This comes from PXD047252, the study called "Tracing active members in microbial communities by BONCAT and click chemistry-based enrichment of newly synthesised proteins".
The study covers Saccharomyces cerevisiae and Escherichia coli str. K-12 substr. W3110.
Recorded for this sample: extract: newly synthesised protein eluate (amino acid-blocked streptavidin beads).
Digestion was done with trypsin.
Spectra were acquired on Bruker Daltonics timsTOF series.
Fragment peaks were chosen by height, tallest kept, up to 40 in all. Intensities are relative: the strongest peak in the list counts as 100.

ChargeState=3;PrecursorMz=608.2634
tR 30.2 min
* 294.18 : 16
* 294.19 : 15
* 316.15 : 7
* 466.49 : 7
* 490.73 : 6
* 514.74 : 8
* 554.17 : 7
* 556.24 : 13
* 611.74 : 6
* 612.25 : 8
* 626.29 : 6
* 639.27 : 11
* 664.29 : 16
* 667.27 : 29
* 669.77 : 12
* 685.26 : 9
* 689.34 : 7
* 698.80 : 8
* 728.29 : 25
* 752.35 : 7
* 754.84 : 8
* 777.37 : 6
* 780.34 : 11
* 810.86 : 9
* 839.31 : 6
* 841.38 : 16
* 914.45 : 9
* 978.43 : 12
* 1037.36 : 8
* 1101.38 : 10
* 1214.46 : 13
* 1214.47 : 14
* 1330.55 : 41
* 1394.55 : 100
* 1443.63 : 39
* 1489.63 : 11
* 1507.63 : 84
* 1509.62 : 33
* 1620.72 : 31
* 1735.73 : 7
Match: SDILGDEDHLGDM[Oxidation]DFK (very strong)
Modified residues: oxidation on M13
Chemical formula: C76H115N19O31S
Mass error: -2.4 ppm
Cleavages seen: 9 of 15
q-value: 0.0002
From protein: Polyribonucleotide nucleotidyltransferase (pnp, Q8X9M3)
Residues: 479-494
Taxon: Escherichia coli
Assignments:
* 294.18 : 16 "y2"
* 294.19 : 15 "unknown"
* 316.15 : 7 "b3"
* 466.49 : 7 "unknown"
* 490.73 : 6 "unknown"
* 514.74 : 8 "unknown"
* 554.17 : 7 "unknown"
* 556.24 : 13 "y4"
* 611.74 : 6 "unknown"
* 612.25 : 8 "unknown"
* 626.29 : 6 "unknown"
* 639.27 : 11 "unknown"
* 664.29 : 16 "y6-CH4SO"
* 667.27 : 29 "unknown"
* 669.77 : 12 "unknown"
* 685.26 : 9 "unknown"
* 689.34 : 7 "unknown"
* 698.80 : 8 "b13-H2O^2"
* 728.29 : 25 "y6"
* 752.35 : 7 "unknown"
* 754.84 : 8 "unknown"
* 777.37 : 6 "unknown"
* 780.34 : 11 "unknown"
* 810.86 : 9 "y14^2"
* 839.31 : 6 "unknown"
* 841.38 : 16 "y7"
* 914.45 : 9 "unknown"
* 978.43 : 12 "y8"
* 1037.36 : 8 "unknown"
* 1101.38 : 10 "unknown"
* 1214.46 : 13 "unknown"
* 1214.47 : 14 "unknown"
* 1330.55 : 41 "y12-CH4SO"
* 1394.55 : 100 "y12"
* 1443.63 : 39 "y13-CH4SO"
* 1489.63 : 11 "y13-H2O"
* 1507.63 : 84 "y13"
* 1509.62 : 33 "unknown"
* 1620.72 : 31 "y14"
* 1735.73 : 7 "y15"